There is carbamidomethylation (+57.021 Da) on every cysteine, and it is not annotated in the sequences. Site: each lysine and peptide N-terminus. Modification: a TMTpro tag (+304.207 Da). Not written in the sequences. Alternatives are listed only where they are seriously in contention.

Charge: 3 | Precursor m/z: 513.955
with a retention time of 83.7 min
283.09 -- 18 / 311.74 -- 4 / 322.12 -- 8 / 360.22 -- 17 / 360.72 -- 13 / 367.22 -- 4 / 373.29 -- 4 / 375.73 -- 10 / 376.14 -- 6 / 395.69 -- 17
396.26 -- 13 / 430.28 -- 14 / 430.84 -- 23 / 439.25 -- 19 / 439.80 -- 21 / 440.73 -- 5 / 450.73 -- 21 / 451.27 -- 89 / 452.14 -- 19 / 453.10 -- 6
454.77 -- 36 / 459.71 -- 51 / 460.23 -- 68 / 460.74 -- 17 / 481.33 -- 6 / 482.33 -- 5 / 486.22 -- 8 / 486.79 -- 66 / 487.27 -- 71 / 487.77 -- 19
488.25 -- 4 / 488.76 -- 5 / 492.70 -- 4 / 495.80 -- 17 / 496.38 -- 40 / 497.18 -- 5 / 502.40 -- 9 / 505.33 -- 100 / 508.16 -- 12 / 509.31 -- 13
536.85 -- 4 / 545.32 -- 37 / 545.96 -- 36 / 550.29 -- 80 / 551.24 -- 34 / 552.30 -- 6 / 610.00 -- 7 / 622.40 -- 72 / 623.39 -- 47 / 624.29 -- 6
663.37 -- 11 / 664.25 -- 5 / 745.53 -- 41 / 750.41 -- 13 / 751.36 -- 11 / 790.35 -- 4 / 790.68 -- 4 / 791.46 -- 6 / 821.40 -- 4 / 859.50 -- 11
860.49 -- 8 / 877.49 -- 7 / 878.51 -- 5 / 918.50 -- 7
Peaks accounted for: y2 = 322.12, y6^2+ = 375.73, b5^2+ = 395.69, b6-H2O^2+ = 430.28, b6^2+ = 439.25, y3 = 451.27, y3 M+1 = 452.14, y8^2+ = 460.23, a2 = 481.33, b7-H2O^2+ = 486.79, b7^2+ = 495.80, precursor-H2O^3+ = 508.16, b2 = 509.31, b8^2+ = 545.32, y4 = 550.29, y4 M+1 = 551.24, b9^2+ = 610.00, b3 = 622.40, y5 = 663.37, y5 M+1 = 664.25, y6 = 750.41, b5 = 790.68, y7 = 821.40, b6-H2O = 859.50, b6 = 877.49, b6 M+1 = 878.51, y8 = 918.50
ID: GFLPASLVEM(+15.99)R (prob. 99%)
Calculated monoisotopic mass: 1538.8451 Da
Bonds covered: 8 of 10
Observed mass: 1538.843 Da

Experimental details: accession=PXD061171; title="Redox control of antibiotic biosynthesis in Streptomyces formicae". Sample: Streptomyces formicae. Conditions of this sample: material: whole-cell biomass; medium: SFM agar; time: 5 days growth. The peptides result from digestion with trypsin. Which instrument and fragmentation? Orbitrap Eclipse and CID. The fragment scans are low resolution (about ±0.5 m/z).